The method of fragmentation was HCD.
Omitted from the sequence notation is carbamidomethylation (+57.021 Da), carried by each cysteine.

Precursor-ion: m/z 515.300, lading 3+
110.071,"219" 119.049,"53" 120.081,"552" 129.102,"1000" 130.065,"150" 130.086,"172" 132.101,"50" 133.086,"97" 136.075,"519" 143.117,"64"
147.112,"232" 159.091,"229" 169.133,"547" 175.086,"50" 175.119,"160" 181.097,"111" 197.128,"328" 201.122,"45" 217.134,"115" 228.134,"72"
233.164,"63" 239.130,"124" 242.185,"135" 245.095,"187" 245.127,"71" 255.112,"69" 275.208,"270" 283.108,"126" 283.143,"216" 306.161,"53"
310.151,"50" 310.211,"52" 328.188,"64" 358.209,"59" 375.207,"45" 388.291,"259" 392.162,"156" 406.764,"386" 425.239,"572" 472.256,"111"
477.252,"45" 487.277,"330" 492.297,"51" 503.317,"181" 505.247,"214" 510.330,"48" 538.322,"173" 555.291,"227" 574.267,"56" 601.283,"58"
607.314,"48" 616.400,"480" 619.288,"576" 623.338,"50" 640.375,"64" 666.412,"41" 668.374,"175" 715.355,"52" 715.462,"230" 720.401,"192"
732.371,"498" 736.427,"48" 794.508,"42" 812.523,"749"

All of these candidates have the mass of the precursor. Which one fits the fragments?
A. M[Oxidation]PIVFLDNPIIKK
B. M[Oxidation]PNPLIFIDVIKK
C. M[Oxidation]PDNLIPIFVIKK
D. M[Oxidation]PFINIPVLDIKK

M[Oxidation]PFINIPVLDIKK (D). Matched ions (b and y): 4 for A, 5 for B, 4 for C and 13 for D.

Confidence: secure
Fragment annotation: y_1 147.112, y_2 275.208, y_3 388.291, y_4 503.317, y_5 616.400, y_6 715.462, y_7 812.523, y_7 2+ 406.764, b_2 245.095, b_3 392.162, b_4 505.247, b_5 619.288, b_6 732.371, y_1-H2O 129.102, y_1-NH3 130.086, y_7-H2O 794.508, b_2-CH4SO 181.097, b_5-CH4SO 555.291, b_5-H2O 601.283, b_6-CH4SO 668.374, a_4 477.252, int. PV-CO 169.133, int. PV 197.128, int. PF-CO 217.134, int. IN 228.134, int. IK 242.185, int. PF 245.127, int. IPV 310.211, int. VLD 328.188, int. PFI 358.209, int. PVLD 425.239, int. PFIN 472.256, int. PVLDI 538.322, int. PVLDIK 666.412, imm F 120.081